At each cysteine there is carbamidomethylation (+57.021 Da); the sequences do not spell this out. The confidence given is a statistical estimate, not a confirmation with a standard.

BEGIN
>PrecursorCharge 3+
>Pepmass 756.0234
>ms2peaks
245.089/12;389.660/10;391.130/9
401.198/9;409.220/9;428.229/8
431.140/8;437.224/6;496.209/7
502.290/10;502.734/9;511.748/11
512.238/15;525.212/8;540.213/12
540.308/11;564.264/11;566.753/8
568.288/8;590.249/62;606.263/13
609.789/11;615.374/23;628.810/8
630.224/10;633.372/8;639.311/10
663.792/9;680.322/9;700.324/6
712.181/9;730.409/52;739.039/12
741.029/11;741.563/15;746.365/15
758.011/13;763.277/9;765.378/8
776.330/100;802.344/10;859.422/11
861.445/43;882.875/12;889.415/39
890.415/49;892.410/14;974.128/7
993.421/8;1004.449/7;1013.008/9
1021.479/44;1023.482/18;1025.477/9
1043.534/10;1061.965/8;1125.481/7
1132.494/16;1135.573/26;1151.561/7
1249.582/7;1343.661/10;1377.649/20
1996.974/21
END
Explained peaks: 502.290 = y4, 615.374 = y5, 730.409 = y6, 861.445 = y7, 1021.479 = y8, 1249.582 = y10, 1377.649 = y11, 590.249 = b4, 776.330 = b5, 889.415 = b6, 1132.494 = b8, 566.753 = b8++, 882.875 = b13++, 1004.449 = y8-NH3, 502.734 = y8-NH3++, 680.322 = y11-H2O++, 428.229 = int. WIQ
Best hit: RCCLWIQDLCMDLQNLK
Posterior probability: 99%
PTMs: only the fixed ones; Precursor mass error: -1.9 ppm; Matched intensity: 47%; Backbone bonds with an ion: 10 of 16; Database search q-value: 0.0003; From protein: Adenylosuccinate lyase (Adsl, P54822); Location: 171-187; Precursor neutral mass: 2265.048 Da; Residues whose order the peaks leave open: R1-L4, Q14-K17

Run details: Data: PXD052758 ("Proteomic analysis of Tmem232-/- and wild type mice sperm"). The sample derives from Mus musculus. Recorded for this sample: material: sperm from caudal epididymis; time: 8 weeks old; multiplexed genotypes: Tmem232 knockout and wild type. The sample was digested using trypsin. The mass spectrometer used for acquisition was timsTOF Pro. Fragment peaks have been charge-reduced to 1+ wherever their charge could be determined.